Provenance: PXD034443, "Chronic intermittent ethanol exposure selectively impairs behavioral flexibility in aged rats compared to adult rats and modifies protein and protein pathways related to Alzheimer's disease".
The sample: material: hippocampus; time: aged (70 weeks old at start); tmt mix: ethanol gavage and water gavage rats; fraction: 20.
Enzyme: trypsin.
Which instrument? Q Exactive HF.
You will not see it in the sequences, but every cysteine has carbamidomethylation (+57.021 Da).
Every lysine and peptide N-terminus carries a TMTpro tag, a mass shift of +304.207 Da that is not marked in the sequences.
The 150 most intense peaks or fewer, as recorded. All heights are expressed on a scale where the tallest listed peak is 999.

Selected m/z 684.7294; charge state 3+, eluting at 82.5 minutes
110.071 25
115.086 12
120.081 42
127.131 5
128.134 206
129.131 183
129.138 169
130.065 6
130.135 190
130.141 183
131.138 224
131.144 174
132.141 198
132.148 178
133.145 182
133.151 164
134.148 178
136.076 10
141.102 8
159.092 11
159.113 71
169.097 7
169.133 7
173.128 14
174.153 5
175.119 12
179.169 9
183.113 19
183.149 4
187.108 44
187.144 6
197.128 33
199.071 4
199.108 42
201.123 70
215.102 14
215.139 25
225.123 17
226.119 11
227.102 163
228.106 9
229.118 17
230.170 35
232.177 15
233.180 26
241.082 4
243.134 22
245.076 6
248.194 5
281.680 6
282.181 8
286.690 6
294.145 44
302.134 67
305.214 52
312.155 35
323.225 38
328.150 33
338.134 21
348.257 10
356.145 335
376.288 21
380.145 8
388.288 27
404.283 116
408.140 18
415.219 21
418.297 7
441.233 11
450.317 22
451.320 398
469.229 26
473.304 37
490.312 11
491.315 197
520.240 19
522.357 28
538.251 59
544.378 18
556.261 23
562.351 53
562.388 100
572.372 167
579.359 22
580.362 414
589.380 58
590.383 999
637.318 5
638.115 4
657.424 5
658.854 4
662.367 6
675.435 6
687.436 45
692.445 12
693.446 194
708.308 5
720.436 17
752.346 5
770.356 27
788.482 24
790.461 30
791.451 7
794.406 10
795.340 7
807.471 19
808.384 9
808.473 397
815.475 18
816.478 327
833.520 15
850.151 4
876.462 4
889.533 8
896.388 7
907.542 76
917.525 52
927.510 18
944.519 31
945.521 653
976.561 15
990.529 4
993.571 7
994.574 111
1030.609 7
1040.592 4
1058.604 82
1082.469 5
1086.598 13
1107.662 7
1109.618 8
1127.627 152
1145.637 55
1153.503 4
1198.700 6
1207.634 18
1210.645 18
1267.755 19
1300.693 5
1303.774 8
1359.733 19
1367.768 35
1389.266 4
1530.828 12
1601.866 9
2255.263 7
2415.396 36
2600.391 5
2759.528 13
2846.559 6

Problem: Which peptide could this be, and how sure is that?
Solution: VSVPEEISVDLEK, probability 0.99

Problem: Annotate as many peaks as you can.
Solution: b(3) at 590.38 | b(6) at 945.52 | y(2) at 580.36 | y(1) at 451.32 | y(4) at 808.47 | internal PEE at 356.15 | b(5) at 816.48 | reporter ion at 131.14 | reporter ion at 128.13 | reporter ion at 132.14 | b(2) at 491.32 | y(3) at 693.45 | reporter ion at 130.14 | reporter ion at 130.14 | reporter ion at 129.13 | reporter ion at 133.15 | reporter ion at 132.15 | reporter ion at 134.15 | reporter ion at 131.14 | reporter ion at 129.14 | b(3)-H2O at 572.37 | reporter ion at 133.15 | internal PE at 227.10 | b(8)-H2O at 1127.63 | b(1) at 404.28 | y(6) at 994.57 | a(3) at 562.39 | b(7) at 1058.60 | y(5) at 907.54 | internal SV-CO at 159.11 | internal IS at 201.12 | internal SVD at 302.13 | b(8) at 1145.64 | y(2)-H2O at 562.35 | a(6) at 917.53 | tag ion at 305.21 | b(4) at 687.44 | internal SV at 187.11 | internal PE-CO at 199.11 | b(2)-H2O at 473.30 | internal VP at 197.13 | y(4)-H2O at 790.46 | internal PEEI at 469.23 | internal EI-CO at 215.14 | a(5) at 788.48 | internal PEEIS at 556.26 | internal EI at 243.13 | internal ISVD at 415.22 | a(1) at 376.29 | internal PEE-H2O at 338.13 | b(10) at 1359.73 | internal IS-H2O at 183.11 | b(6)-H2O at 927.51 | internal EI-H2O at 225.12 | internal DL at 229.12 | y(6)-H2O at 976.56 | internal IS-CO at 173.13 | internal VD at 215.10 | b(12) at 1601.87 | internal PE isotope at 228.11 | y(5)-H2O at 889.53 | a(7) at 1030.61 | y(7) at 1107.66 | internal VP-CO at 169.13 | y(4)-NH3 at 791.45 | internal SV-H2O at 169.10 | y(2)-H2O++ at 281.68 | y(3)-H2O at 675.44 | reporter ion at 127.13 | b(7)-H2O at 1040.59

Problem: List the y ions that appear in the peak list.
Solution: y1, y2, y3, y4, y5, y6 and y7.

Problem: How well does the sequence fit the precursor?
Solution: Calculated m/z 684.7289 implies an error of +0.8 ppm.

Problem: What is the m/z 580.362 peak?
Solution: m/z: 580.362 | Ion: y(2) | Description: the last 2 residues (EK), charge 1+